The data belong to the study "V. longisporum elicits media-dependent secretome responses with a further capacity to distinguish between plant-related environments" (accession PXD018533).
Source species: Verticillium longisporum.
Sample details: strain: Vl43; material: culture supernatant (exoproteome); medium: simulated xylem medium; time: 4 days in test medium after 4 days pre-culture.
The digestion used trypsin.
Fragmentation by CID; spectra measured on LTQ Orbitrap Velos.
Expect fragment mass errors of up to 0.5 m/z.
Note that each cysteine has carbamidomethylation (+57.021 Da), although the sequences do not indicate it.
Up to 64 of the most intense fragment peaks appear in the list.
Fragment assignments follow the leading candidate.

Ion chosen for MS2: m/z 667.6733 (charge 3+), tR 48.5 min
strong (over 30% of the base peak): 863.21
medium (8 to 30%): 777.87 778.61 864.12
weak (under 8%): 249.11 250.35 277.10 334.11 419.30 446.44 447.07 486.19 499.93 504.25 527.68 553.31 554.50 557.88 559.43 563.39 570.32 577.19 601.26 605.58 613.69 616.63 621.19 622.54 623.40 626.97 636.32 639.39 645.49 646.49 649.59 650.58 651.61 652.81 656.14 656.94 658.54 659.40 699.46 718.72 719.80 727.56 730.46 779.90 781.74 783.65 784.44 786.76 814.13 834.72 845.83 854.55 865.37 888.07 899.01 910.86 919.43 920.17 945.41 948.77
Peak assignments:
727.56: y14++
777.87: y15++
834.72: y16++
863.21: y17++
277.10: b2+
334.11: b3+
419.30: a4+
Proposed peptides:
1. YLGITNVDILEASDHAGGR - high
Elemental formula: C86H137N25O30
Theoretical neutral mass: 1999.9963 Da
Mass error: +0.9 ppm
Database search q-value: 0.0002
Neutral mass: 1999.998 Da
Residues the ladder does not order: Y1-L2, N6-R19